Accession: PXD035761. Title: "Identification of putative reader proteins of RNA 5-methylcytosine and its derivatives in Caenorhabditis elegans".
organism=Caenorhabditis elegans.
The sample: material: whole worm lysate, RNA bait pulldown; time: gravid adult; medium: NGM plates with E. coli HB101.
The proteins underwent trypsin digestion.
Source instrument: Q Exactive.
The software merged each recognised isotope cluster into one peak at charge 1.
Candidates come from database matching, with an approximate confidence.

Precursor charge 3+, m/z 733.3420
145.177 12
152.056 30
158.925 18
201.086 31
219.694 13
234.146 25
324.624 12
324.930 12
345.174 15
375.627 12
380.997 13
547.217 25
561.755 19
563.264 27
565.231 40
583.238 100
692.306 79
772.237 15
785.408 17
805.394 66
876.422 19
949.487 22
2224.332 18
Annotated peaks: 234.146 is y2 +SK; 563.264 is y5 +AEE; 692.306 is y6 +E; 805.394 is y7 +L; 876.422 is y8 +A; 561.755 is b10(2+); 345.174 is y3-18
Assignment: DELQHALDEAEAALEAEESK, probability 90%
Modifications: none | Formula: C91H144N24O39 | Matched intensity: 39% | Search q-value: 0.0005 | Species: Caenorhabditis elegans | Neutral mass: 2197.004 Da